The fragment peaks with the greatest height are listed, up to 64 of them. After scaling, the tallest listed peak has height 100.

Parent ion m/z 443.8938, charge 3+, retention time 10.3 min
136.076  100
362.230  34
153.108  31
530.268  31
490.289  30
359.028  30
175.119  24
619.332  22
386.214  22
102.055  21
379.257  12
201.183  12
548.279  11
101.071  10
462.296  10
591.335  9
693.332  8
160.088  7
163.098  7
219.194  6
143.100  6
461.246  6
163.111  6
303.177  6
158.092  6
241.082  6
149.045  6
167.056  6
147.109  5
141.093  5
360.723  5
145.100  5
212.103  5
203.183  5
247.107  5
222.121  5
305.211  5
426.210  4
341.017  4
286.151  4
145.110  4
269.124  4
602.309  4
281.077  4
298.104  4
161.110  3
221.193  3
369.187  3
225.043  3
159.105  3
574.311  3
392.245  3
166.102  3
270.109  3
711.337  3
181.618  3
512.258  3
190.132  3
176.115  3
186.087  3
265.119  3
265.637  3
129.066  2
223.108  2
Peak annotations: {"imm(Q)": 101.071, "imm(E)": 102.055, "imm(Y)": 136.076, "y1-NH3": 158.092, "y1": 175.119, "y4-H2O 2+": 222.121, "y5-H2O 2+": 265.637, "y2-NH3": 286.151, "y2": 303.177, "intact tag": 305.211, "b1": 362.230, "y3-H2O": 386.214, "y4": 461.246, "a2": 462.296, "b2": 490.289, "y5-H2O": 530.268, "y5": 548.279, "a3": 591.335, "b3-NH3": 602.309, "b3": 619.332, "y6-H2O": 693.332, "y6": 711.337}
Sequence: (+304.21)-GQEYSGTQR, near certain, 99%
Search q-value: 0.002; Protein: Thioredoxin-like (MAE_28930, B0JJS3); Position in protein: 296-304; Organism: Microcystis aeruginosa

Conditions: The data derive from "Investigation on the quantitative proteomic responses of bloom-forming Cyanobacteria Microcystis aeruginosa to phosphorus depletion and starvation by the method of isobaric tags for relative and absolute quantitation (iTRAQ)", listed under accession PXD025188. Species sampled: Microcystis aeruginosa. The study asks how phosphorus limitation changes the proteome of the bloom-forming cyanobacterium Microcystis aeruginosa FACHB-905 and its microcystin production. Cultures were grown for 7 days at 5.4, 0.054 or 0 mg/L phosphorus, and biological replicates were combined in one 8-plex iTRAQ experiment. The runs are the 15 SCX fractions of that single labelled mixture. Experimental condition: strain: FACHB-905; material: cells; medium: BG-11 with varied phosphorus; time: 7 days; mixed conditions: phosphorus 5.4 mg/L (2 replicates), 0.054 mg/L (3 replicates), 0 mg/L (3 replicates); fraction: SCX fraction 7. The digest was prepared with trypsin. Instrument = Q Exactive HF; fragmentation = HCD.